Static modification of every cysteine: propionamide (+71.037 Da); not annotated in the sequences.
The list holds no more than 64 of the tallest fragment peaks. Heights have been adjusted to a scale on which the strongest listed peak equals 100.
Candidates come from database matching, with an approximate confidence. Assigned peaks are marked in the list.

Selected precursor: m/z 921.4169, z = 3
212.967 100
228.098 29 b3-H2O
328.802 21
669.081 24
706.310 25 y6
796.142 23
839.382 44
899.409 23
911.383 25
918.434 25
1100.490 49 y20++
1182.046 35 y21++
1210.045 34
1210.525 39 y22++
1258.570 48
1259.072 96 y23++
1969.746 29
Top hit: GSTPGYSATEDTFKDTAN(+0.98)LVREDSEA, probability 0.45
Measured neutral mass: 2761.229 Da

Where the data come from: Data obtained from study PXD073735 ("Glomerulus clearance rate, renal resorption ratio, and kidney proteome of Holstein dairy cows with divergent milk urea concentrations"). Sampled organism(s): Bos taurus. Experimental condition: strain: German Holstein; material: kidney cortex and medulla; medium: total mixed ration, 15% crude protein. Digestion of the proteins employed trypsin. The data come from Q Exactive HF.